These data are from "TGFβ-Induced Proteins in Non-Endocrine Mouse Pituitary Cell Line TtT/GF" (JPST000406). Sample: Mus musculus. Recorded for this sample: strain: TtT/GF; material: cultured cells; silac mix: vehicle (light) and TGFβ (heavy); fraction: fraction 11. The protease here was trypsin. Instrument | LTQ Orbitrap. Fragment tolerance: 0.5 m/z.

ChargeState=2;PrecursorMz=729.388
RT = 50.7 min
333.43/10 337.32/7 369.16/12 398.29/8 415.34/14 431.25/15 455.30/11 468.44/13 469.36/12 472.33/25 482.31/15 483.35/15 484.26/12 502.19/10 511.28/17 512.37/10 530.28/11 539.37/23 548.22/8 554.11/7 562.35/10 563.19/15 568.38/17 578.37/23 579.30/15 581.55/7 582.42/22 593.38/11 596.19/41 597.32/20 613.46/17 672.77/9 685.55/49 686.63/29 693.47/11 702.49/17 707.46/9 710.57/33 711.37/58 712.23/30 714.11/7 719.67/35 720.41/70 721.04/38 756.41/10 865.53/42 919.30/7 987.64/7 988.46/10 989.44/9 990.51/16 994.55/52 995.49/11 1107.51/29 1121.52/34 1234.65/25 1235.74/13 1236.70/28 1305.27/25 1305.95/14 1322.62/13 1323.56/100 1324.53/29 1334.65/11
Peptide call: K(+6)SEIEYYAMLAK(+6) [confident, 99%]
Monoisotopic mass: 1456.7675 Da | Matched intensity: 40% | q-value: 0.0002 | Protein match: Large ribosomal subunit protein eL30 (Rpl30, P62889)
Assigned peaks:
333.43/10 [?] 337.32/7 [y3] 369.16/12 [?] 398.29/8 [?] 415.34/14 [?] 431.25/15 [?] 455.30/11 [?] 468.44/13 [y4] 469.36/12 [?] 472.33/25 [?] 482.31/15 [?] 483.35/15 [?] 484.26/12 [?] 502.19/10 [?] 511.28/17 [?] 512.37/10 [?] 530.28/11 [?] 539.37/23 [y5] 548.22/8 [?] 554.11/7 [?] 562.35/10 [?] 563.19/15 [?] 568.38/17 [?] 578.37/23 [?] 579.30/15 [?] 581.55/7 [?] 582.42/22 [?] 593.38/11 [b5] 596.19/41 [?] 597.32/20 [?] 613.46/17 [?] 672.77/9 [?] 685.55/49 [?] 686.63/29 [?] 693.47/11 [?] 702.49/17 [y6] 707.46/9 [?] 710.57/33 [?] 711.37/58 [?] 712.23/30 [?] 714.11/7 [?] 719.67/35 [?] 720.41/70 [parent-H2O(2+)] 721.04/38 [?] 756.41/10 [b6] 865.53/42 [y7] 919.30/7 [b7] 987.64/7 [?] 988.46/10 [?] 989.44/9 [?] 990.51/16 [b8] 994.55/52 [y8] 995.49/11 [y8 isotope] 1107.51/29 [y9] 1121.52/34 [b9] 1234.65/25 [b10] 1235.74/13 [b10 isotope] 1236.70/28 [y10] 1305.27/25 [?] 1305.95/14 [?] 1322.62/13 [?] 1323.56/100 [y11] 1324.53/29 [y11 isotope] 1334.65/11 [?]